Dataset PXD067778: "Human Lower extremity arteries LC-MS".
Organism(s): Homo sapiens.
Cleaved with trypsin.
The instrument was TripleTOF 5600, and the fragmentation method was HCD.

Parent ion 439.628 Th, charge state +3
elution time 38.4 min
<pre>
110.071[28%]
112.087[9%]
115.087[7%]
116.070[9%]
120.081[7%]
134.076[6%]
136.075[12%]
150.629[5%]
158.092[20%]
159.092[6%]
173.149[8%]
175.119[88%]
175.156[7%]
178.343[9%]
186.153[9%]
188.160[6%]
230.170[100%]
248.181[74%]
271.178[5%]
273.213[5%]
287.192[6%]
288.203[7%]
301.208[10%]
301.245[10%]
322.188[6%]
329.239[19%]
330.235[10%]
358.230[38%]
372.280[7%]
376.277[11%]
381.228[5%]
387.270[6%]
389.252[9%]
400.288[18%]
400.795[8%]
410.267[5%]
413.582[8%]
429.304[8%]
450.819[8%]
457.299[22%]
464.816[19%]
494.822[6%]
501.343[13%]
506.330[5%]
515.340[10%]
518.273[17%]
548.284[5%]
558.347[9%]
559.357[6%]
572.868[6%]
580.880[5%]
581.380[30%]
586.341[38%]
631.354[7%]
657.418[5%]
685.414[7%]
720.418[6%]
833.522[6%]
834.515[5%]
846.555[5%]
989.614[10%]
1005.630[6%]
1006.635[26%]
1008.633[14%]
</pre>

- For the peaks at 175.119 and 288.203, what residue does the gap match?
  The difference is 113.084, which corresponds to leucine or isoleucine (L/I), residue mass 113.084.

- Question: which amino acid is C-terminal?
  The residue is arginine (R).

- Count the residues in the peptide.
  The peptide has 7 residues.

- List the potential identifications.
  {"[TMT6plex]-VLK[TMT6plex]ETIR": 0.98}

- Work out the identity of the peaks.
  175.119	y1
288.203	y2
389.252	y3
494.822	y6^2
329.239	b1
464.816	b4^2
515.340	b5^2
158.092	y1-NH3
271.178	y2-NH3
506.330	b5-H2O^2
301.245	a1
112.087	Imm-R-NH3
230.170	cleaved tag

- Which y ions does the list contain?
  y1, y2, y3 and y6.

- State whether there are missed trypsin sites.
  The number of missed sites is 1: after K3.

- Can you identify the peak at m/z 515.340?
  The peak at m/z 515.340 is assigned to b5^2, which represents the first 5 residues (VLKET), charge 2+.

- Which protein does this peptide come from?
  Titin (TTN, Q8WZ42), residues 28042 to 28048 (other genes whose proteins hold it: 3).